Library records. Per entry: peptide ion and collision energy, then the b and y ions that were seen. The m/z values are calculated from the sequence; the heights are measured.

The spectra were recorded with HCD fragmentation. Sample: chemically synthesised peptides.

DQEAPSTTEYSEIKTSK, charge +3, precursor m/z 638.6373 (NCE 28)
    147.113/539 (y1)
    234.145/299 (y2)
    244.093/3850 (b2)
    335.193/598 (y3)
    373.135/2241 (b3)
    396.727/88 (y7^2)
    444.173/608 (b4)
    463.287/559 (y4)
    478.258/162 (y8^2)
    542.780/100 (y9^2)
    576.372/297 (y5)
    593.304/244 (y10^2)
    643.827/388 (y11^2)
    687.343/563 (y12^2)
    705.414/344 (y6)
    735.870/10000 (y13^2)
    771.388/3257 (y14^2)
    792.446/755 (y7)
    835.910/2003 (y15^2)
    955.509/827 (y8)
    1084.552/428 (y9)
    1185.600/387 (y10)
    1286.647/230 (y11)
    1373.679/170 (y12)

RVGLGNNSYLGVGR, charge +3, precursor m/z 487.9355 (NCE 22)
    175.119/117 (y1)
    232.140/552 (y2)
    251.161/1223 (y5^2)
    256.177/129 (b2)
    313.198/96 (b3)
    331.209/833 (y3)
    332.692/676 (y6^2)
    356.198/1021 (b7^2)
    388.230/10000 (y4)
    399.714/3799 (b8^2)
    426.282/701 (b4)
    481.246/876 (b9^2)
    483.304/522 (b5)
    501.314/9385 (y5)
    537.788/852 (b10^2)
    566.299/118 (b11^2)
    597.347/1367 (b6)
    664.378/4653 (y6)
    711.390/1292 (b7)
    751.410/1158 (y7)
    798.422/2979 (b8)
    961.485/2352 (b9)
    1131.591/95 (b11)

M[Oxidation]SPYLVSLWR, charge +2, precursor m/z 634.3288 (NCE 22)
    175.119/581 (y1)
    235.075/6724 (b2)
    332.127/169 (b3)
    361.198/727 (y2)
    474.282/435 (y3)
    495.191/553 (b4)
    517.295/10000 (y8^2)
    560.811/150 (y9^2)
    561.314/4128 (y4)
    608.275/1188 (b5)
    660.383/2625 (y5)
    707.343/1638 (b6)
    773.467/1268 (y6)
    794.375/127 (b7)
    907.459/293 (b8)
    936.530/551 (y7)
    1033.583/9141 (y8)
    1093.539/172 (b9)
    1120.615/424 (y9)

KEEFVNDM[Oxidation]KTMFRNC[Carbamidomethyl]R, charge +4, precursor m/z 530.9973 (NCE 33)
    175.119/9386 (y1)
    258.145/1426 (b2)
    335.150/552 (y2)
    371.520/246 (y8^3)
    376.685/731 (y5^2)
    387.187/1553 (b3)
    420.532/1489 (y9^3)
    442.205/2221 (y6^2)
    449.193/724 (y3)
    458.874/540 (y10^3)
    492.729/10000 (y7^2)
    496.888/610 (y11^3)
    534.256/2176 (b4)
    556.776/5665 (y8^2)
    558.266/295 (b13^3)
    578.934/357 (y13^3)
    596.280/618 (b14^3)
    630.294/1197 (y9^2)
    633.324/1345 (b5)
    687.807/956 (y10^2)
    744.829/1958 (y11^2)
    747.367/400 (b6)
    794.363/954 (y12^2)
    836.895/582 (b13^2)